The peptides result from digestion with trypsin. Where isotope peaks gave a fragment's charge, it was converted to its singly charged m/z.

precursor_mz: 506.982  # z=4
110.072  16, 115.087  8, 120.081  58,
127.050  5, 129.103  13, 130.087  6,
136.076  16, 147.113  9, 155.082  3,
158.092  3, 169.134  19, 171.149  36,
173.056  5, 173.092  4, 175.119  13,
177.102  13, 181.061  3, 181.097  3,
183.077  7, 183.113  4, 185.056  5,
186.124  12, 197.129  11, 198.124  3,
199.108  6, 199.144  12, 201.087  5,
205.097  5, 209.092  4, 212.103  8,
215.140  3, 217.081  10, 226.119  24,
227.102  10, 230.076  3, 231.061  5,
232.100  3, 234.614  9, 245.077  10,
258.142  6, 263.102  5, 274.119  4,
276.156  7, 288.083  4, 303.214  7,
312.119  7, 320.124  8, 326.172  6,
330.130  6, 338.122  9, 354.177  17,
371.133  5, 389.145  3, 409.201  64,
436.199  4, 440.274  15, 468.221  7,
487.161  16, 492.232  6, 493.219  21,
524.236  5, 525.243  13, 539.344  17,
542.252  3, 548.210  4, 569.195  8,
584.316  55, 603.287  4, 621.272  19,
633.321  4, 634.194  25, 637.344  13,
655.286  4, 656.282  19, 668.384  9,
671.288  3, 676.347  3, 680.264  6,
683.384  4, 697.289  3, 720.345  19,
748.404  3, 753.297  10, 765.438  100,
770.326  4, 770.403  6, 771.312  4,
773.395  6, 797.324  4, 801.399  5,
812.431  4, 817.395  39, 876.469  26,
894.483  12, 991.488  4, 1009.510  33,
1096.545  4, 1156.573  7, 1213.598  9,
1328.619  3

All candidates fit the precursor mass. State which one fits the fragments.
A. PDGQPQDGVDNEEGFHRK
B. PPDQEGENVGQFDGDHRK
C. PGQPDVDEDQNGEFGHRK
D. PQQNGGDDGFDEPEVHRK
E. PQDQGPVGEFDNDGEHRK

Pick D, PQQNGGDDGFDEPEVHRK.

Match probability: 99%
Annotated peaks:
- immonium H, 110.072
- immonium F, 120.081
- y1-H2O, 129.103
- y1-NH3, 130.087
- y1, 147.113
- a2, 198.124
- b2-NH3, 209.092
- b2, 226.119
- internal-GGD, 230.076
- internal-GDD, 288.083
- y2, 303.214
- internal-DGF, 320.124
- internal-PEV, 326.172
- b3, 354.177
- y3, 440.274
- b4, 468.221
- b5, 525.243
- y4, 539.344
- y5, 668.384
- b7-NH3, 680.264
- b7, 697.289
- y6-NH3, 748.404
- y6, 765.438
- y7-H2O, 876.469
- y7, 894.483
- y8-H2O, 991.488
- y8, 1009.510
- y9, 1156.573
- y10, 1213.598
- y11, 1328.619